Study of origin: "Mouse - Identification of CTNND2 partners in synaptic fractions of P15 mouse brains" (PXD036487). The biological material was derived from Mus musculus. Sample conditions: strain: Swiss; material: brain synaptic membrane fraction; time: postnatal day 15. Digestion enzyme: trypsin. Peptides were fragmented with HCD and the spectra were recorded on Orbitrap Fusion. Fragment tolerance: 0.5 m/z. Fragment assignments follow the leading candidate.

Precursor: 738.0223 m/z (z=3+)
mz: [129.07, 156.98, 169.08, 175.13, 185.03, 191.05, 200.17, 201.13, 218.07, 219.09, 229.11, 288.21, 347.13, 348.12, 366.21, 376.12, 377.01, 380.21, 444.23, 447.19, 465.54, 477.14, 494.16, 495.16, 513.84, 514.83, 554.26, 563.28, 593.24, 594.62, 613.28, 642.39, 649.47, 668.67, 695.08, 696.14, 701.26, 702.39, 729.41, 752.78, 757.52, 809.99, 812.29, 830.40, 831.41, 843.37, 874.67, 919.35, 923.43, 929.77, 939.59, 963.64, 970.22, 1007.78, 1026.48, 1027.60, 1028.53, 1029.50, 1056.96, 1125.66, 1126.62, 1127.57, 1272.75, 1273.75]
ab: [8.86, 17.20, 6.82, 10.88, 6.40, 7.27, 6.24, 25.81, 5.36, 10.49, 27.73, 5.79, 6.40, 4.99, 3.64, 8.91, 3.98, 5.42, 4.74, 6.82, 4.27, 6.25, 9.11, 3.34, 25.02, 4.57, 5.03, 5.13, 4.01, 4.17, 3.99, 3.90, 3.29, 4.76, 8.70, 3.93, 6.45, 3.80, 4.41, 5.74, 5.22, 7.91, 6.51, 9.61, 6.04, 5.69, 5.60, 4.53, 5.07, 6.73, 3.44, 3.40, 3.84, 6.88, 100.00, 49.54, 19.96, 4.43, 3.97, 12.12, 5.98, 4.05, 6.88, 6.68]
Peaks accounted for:
- y1, 175.13
- y2, 288.21
- y4, 554.26
- y6, 830.40
- y8, 1026.48
- y8++, 513.84
- y9, 1125.66
- y9++, 563.28
- y10, 1272.75
- y12++, 752.78
- y13++, 809.99
- y17++, 1056.96
- b2, 229.11
- b4, 447.19
- b11++, 642.39
- b8-NH3, 923.43
- a2, 201.13
- b3 or y9+++, 376.12
- y6 M+1, 831.41
- y8 M+1, 1027.60
- y9 M+1, 1126.62
- y10 M+1, 1273.75
Best match: VEFAFNCEFVPVEFHEIR
Estimated probability: 0.99
Close rivals: none found
Modified residues: none; Monoisotopic mass: 2211.0459 Da; Error: -0.4 ppm; Share of listed intensity explained: 58%; Bond coverage: 13 of 17; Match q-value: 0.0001; Protein match: Myotubularin-related protein 13 (Sbf2, E9PXF8)